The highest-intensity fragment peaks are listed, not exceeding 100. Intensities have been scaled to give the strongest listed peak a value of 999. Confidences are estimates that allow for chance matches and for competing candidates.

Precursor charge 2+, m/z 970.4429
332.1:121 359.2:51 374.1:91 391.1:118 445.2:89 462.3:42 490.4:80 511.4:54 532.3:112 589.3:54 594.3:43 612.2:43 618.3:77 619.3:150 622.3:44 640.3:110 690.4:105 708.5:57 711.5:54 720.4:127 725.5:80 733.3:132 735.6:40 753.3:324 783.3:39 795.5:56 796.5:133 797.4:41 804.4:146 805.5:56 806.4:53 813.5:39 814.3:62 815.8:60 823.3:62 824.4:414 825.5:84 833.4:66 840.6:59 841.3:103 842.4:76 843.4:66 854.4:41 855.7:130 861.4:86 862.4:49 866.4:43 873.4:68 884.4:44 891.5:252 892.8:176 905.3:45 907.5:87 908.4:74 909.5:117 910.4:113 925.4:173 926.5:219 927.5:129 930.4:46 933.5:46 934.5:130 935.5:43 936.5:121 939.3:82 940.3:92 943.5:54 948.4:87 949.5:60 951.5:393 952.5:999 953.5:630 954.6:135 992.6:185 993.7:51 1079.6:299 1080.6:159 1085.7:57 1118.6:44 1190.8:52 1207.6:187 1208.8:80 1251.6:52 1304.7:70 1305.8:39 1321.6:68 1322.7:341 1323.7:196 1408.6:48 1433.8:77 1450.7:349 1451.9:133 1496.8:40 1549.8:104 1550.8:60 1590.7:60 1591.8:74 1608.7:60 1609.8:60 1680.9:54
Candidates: {"MQMVQDQSTSNASSIGQK": "confident"}
Mass error: -3.2 ppm
Bonds covered: 14 of 17
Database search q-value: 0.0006
Measured neutral mass: 1938.871 Da
Termini: one end was not made by the enzyme
Residues the ladder does not order: M1-Q2, G16-K18
Fragment ions: y14+ at 1450.7, y13+ at 1322.7, y11+ at 1079.6, y9+ at 891.5, y13+ M+1 at 1323.7, y12+ at 1207.6, y10+ at 992.6, y11+ M+1 at 1080.6, y6+ at 619.3, y8+ at 804.4, y14+ M+1 at 1451.9, b6+ at 733.3, y3+ at 332.1, b3+ at 391.1, y5+ at 532.3, y7+ at 690.4, y15+ at 1549.8, b3-NH3+ at 374.1, y4+ at 445.2, b8+ at 948.4, b7+ at 861.4, y12+ M+1 at 1208.8, b4+ at 490.4, b5+ at 618.3, b12+ at 1321.6, y9-H2O+ at 873.4, a7+ at 833.4, y15+ M+1 at 1550.8, b15+ M+1 at 1609.8, b8+ M+1 at 949.5, b15-H2O+ at 1590.7, b15+ at 1608.7, y8+ M+1 at 805.5, y16+ at 1680.9, y10+ M+1 at 993.7, b7+ M+1 at 862.4, b13+ at 1408.6, b8-H2O+ at 930.4, b10-H2O+ at 1118.6, a4+ at 462.3

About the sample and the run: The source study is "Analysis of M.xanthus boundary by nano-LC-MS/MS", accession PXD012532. The sample was prepared from Myxococcus xanthus DK 1622. The sample: strain: DK1622; material: colony cells from interaction zone; medium: CTT agar (1.5%); pairing: wild type with wild type (non-boundary); genotype: wild type. Digested with trypsin. The instrument was LTQ Orbitrap Velos, and the fragmentation method was CID. The fragment scans are low resolution (about ±0.5 m/z).